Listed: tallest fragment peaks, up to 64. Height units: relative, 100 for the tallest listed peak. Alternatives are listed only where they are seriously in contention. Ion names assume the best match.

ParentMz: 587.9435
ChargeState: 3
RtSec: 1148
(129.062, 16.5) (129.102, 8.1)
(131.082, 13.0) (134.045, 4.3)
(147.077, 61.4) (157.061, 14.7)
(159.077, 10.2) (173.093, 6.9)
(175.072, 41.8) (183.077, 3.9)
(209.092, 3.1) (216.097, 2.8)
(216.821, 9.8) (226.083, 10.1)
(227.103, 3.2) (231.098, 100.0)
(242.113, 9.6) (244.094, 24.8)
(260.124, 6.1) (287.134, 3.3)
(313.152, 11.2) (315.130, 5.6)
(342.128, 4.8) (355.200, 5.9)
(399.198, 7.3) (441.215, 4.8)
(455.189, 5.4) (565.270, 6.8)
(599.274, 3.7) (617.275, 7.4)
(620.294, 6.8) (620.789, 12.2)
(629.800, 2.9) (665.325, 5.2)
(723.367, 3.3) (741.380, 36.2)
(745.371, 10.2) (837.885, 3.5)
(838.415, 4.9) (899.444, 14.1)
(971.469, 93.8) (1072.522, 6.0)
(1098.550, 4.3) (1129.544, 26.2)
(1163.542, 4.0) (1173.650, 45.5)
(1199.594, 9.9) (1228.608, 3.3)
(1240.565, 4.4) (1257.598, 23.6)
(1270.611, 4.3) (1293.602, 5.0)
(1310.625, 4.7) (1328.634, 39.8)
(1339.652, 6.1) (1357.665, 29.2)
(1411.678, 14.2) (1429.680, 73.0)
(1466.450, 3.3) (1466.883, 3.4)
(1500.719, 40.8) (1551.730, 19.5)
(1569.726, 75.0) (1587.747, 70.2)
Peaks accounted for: y1 134.045 | y2 231.098 | y5 617.275 | y6 745.371 | y8 971.469 | y9 1072.522 | y10 1129.544 | y10++ 565.270 | y11 1257.598 | y12 1328.634 | y13 1429.680 | y14 1500.719 | y15 1587.747 | y16++ 837.885 | b2 175.072 | y3-H2O 342.128 | y5-H2O 599.274 | y11-NH3 1240.565 | y11-H2O++ 620.294 | y11-NH3++ 620.789 | y12-H2O 1310.625 | y13-H2O 1411.678 | y15-H2O 1569.726 | b2-H2O 157.061 | b3-H2O 244.094 | b4-H2O 315.130 | a2 147.077 | internal SA-CO 131.082 | internal SA 159.077 | internal AT 173.093 | internal PE-H2O 209.092 | internal PE 227.103 | internal SAT-H2O 242.113 | internal SAT 260.124 | internal QGT 287.134 | internal PEK 355.200 | internal PEKKEE 741.380
First choice: SSSATAQGTPEKKEEPD
How sure: secure
Modifications: none
Chemical formula: C71H116N20O32
Precursor error: +1.3 ppm
Share of listed intensity explained: 78%
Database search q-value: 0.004
Source protein: Protein FAM210A (FAM210A, Q96ND0)
Location: 97-113
Residues whose order the peaks leave open: P10-E11, K13-E15

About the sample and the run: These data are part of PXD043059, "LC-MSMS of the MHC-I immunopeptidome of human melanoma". organism=Homo sapiens. Recorded for this sample: extract: MHC class I immunoprecipitated peptides. No digest: the peptides were measured without adding a protease. MS/MS acquired on orbitrap.